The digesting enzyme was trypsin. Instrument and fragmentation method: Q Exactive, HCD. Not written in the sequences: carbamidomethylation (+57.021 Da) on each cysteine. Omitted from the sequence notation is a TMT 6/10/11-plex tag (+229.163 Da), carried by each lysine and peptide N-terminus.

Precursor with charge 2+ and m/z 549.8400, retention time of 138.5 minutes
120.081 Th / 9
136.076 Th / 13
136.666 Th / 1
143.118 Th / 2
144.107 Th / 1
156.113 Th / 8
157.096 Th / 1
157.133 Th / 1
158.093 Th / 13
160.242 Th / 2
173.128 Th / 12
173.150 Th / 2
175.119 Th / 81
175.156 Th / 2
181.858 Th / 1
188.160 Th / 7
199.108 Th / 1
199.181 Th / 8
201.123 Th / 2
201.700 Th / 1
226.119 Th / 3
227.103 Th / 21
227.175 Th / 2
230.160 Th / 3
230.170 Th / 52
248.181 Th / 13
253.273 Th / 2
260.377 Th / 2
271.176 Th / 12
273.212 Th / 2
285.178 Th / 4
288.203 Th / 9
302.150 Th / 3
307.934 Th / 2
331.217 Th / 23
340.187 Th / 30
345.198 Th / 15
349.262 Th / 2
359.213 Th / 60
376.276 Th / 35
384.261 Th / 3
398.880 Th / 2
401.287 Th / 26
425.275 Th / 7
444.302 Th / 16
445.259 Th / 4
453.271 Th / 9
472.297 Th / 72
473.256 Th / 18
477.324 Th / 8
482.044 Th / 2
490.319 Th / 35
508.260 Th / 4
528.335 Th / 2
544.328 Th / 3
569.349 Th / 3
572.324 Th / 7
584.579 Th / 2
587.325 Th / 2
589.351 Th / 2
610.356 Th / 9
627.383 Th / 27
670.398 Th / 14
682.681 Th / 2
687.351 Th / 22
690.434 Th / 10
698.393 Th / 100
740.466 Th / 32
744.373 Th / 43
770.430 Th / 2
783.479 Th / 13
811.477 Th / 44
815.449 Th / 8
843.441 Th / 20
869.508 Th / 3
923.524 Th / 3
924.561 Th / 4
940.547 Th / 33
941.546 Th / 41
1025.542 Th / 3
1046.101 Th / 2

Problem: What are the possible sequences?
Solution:
#1 Q[Deamidated]LPELIR [85%]
#2 Q[Deamidated]LPEILR [10%]
I/L variants: identical fragment masses.

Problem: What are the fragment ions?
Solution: 158.093 [y1-NH3]; 175.119 [y1]; 199.108 [int. PE-CO]; 199.181 [int. LI-CO]; 227.103 [int. PE]; 227.175 [int. LI]; 230.170 [tag ion]; 271.176 [y2-NH3]; 288.203 [y2]; 331.217 [a1]; 340.187 [int. LPE]; 359.213 [b1]; 384.261 [y3-NH3]; 401.287 [y3]; 444.302 [a2]; 453.271 [int. LPEL]; 472.297 [b2]; 569.349 [b3]; 610.356 [y5-NH3]; 627.383 [y5]; 670.398 [a4]; 698.393 [b4]; 740.466 [y6]; 783.479 [a5]; 811.477 [b5]; 924.561 [b6]

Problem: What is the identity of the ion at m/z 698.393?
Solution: It is b4 at m/z 698.393: the first 4 residues (QLPE), charge 1+.